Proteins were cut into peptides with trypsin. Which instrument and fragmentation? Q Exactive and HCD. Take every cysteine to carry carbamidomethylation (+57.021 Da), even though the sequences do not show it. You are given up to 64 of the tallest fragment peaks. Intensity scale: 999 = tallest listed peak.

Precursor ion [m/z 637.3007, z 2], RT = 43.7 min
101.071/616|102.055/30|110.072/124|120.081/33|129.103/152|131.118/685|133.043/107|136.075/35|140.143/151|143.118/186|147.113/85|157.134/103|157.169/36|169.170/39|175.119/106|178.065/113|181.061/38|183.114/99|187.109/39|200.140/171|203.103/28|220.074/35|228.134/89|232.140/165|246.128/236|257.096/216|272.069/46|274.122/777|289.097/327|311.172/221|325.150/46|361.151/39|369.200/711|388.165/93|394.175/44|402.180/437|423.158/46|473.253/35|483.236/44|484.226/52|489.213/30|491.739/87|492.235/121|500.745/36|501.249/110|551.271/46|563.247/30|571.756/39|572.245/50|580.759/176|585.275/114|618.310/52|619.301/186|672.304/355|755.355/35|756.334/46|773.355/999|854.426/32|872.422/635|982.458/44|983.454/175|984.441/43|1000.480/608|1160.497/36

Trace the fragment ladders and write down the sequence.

Precursor m/z 637.3007 at 2+ works out to 1272.587 Da neutral mass.

Series: y; read from: C-terminus; start: water plus a proton (19.018):
y1 175.119: +156.101 = R
y2 232.140: +57.021 = G
y3 369.200: +137.060 = H
y4 484.226: +115.026 = D
y5 585.275: +101.049 = T
y6 672.304: +87.029 = S
y7 773.355: +101.051 = T
y8 872.422: +99.067 = V
y9 1000.480: +128.058 = Q
Going from the last y ion to the whole peptide (MH+): 273.11 = a gap consistent with C(+57.02) + L/I, or S + W

b series from the N-terminal end, starting value H+ (1.007):
b2 274.122: +273.115 = a gap consistent with C(+57.02) + L/I, or S + W
b3 402.180: +128.058 = Q
b4 501.249: +99.069 = V

Partial sequence: {273.115}QVTSTDHGR.

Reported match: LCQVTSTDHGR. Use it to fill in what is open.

273.115 = LC[+57.0215] (calculated 273.115)
Its calculated mass is 1272.588 Da, and the precursor gives 1272.587.

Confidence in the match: 0.99
Annotated peaks:
- imm Q, 101.07
- imm H, 110.07
- imm C(cam), 133.04
- y1+, 175.12
- QV-CO internal, 200.14
- QV internal, 228.13
- y2+, 232.14
- a2+, 246.13
- b2+, 274.12
- CQ internal, 289.10
- y3+, 369.20
- CQV internal, 388.17
- b3+, 402.18
- a4+, 473.25
- b4-H2O+, 483.24
- y4+, 484.23
- CQVT internal, 489.21
- y9-H2O++, 491.74
- y9-NH3++, 492.24
- y9++, 500.75
- b4+, 501.25
- y10-H2O++, 571.76
- y10-NH3++, 572.25
- y10++, 580.76
- y5+, 585.28
- y6+, 672.30
- y7-NH3+, 756.33
- y7+, 773.36
- y8+, 872.42
- y9-NH3+, 983.45
- y9+, 1000.48